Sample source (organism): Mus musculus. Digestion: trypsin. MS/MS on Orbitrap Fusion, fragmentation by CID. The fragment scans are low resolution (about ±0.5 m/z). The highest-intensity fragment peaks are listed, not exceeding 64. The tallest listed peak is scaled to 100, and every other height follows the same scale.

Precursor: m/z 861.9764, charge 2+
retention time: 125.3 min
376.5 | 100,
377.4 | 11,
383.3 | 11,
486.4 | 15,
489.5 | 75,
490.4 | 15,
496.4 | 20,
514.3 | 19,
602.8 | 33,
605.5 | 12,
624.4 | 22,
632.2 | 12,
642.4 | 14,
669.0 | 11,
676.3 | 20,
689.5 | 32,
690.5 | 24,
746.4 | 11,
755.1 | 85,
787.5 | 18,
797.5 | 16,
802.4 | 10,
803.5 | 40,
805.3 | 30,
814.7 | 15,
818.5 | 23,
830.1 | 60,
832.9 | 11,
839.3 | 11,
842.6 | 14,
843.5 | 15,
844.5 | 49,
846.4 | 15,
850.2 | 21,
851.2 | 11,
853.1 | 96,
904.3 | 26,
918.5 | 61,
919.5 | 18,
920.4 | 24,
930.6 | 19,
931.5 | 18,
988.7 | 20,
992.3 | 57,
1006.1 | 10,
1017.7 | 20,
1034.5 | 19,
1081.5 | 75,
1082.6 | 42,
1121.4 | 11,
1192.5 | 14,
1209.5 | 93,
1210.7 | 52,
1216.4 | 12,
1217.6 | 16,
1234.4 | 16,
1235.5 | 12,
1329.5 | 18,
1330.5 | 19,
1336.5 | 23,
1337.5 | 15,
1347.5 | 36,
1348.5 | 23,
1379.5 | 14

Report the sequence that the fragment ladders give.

The precursor ion at m/z 861.9764 carries charge 2+, so its neutral mass is 1721.938 Da.

The y series goes from the C-terminus, and its starting value is water plus a proton (19.018):
y1 376.5: +357.5 = K(+229.16)
y2 489.5: +113.0 = L/I
y4 689.5: +200.0 = a gap (could be A + E, or L/I + S, or T + V, in either order)
y5 803.5: +114.0 = N
y6 918.5: +115.0 = D
y7 1081.5: +163.0 = Y
y8 1209.5: +128.0 = Q
y10 1379.5: +170.0 = a gap (could be A + V, or G + L/I, in either order)
Step from the last y ion to MH+: 343.4 = a gap, not read here

Stepping through the b ions from the N-terminus, beginning from a proton (1.007):
b(n) 514.3: +513.3 = a gap (could be K(+229.16) + R, in either order)
b(n) 642.4: +128.1 = Q
b(n) 805.3: +162.9 = Y
b(n) 920.4: +115.1 = D
b(n) 1034.5: +114.1 = N
b(n) 1121.4: +86.9 = S
b(n) 1234.4: +113.0 = L/I
b(n) 1347.5: +113.1 = L/I
(MH+ - H2O) less the final b ion: 357.4 = K(+229.16)

From these steps alone: {343.4}{170.0}QYDNSLLK(+229.16). L stands for leucine or isoleucine, which have the same mass.

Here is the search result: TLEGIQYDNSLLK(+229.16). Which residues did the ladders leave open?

TLE weighs 343.174, for the gap of 343.4.
GI weighs 170.106, for the gap of 170.0.
The whole peptide comes to 1721.940 Da, against 1721.938 measured.

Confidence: 0.99
Annotation:
- y1, 376.5
- y1 13C, 377.4
- a5, 486.4
- y2, 489.5
- y2 13C, 490.4
- b5-H2O, 496.4
- b5, 514.3
- y8++, 605.5
- b6-H2O, 624.4
- b6, 642.4
- y4, 689.5
- y11++, 755.1
- b7-H2O, 787.5
- y5, 803.5
- b7, 805.3
- p-H2O++, 853.1
- y6, 918.5
- y6 13C, 919.5
- b8, 920.4
- b9, 1034.5
- y7, 1081.5
- y7 13C, 1082.6
- b10, 1121.4
- y8, 1209.5
- y8 13C, 1210.7
- b11-H2O, 1216.4
- b11-NH3, 1217.6
- b11, 1234.4
- b11 13C, 1235.5
- b12, 1347.5
- b12 13C, 1348.5
- y10, 1379.5